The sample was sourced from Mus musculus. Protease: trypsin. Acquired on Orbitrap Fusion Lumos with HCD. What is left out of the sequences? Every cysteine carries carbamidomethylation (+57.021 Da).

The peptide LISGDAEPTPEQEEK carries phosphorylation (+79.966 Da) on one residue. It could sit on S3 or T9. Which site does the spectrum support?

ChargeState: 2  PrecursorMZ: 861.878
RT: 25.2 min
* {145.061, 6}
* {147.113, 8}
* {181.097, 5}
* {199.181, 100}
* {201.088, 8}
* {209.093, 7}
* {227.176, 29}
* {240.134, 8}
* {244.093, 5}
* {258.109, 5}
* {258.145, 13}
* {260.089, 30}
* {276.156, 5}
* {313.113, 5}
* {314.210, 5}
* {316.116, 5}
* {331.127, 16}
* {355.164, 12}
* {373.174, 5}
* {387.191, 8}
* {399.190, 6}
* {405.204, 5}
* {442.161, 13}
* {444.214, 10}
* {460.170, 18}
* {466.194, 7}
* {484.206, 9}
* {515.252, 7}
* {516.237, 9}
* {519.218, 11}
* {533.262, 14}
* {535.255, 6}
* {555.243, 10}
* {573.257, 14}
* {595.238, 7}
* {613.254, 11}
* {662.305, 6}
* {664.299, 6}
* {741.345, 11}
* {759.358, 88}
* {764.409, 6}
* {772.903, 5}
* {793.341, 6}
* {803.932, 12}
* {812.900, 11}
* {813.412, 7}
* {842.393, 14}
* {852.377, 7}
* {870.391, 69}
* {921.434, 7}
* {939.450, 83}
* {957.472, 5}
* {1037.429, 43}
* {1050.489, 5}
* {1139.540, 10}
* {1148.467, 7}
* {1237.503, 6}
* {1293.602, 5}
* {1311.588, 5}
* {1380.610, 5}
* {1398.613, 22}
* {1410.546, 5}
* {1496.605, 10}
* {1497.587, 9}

Modification site T9, peptide LISGDAEPT[Phospho]PEQEEK. It is T9, and not S3, that fits y8++ at 519.218, y8+ at 1037.429 and y10+ at 1237.503.

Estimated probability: 0.99
Fragment annotation: 147.113: y1+; 276.156: y2+; 405.204: y3+; 533.262: y4+; 662.305: y5+; 759.358: y6+; 1037.429: y8+; 519.218: y8++; 1237.503: y10+; 1496.605: y13+; 227.176: b2+; 314.210: b3+; 258.145: y2-H2O+; 387.191: y3-H2O+; 515.252: y4-H2O+; 516.237: y4-NH3+; 741.345: y6-H2O+; 842.393: y7-H3PO4+; 939.450: y8-H3PO4+; 1148.467: y9-H2O+; 1139.540: y10-H3PO4+; 1311.588: y12-H3PO4+; 1398.613: y13-H3PO4+; 199.181: a2+; 812.900: prec-H3PO4++; 145.061: int SG; 201.088: int AE; 244.093: int GDA; 258.109: int EQ; 260.089: int SGD; 316.116: int DAE; 331.127: int SGDA; 355.164: int PEQ; 373.174: int ISGD; 484.206: int PEQE; 613.254: int PEQEE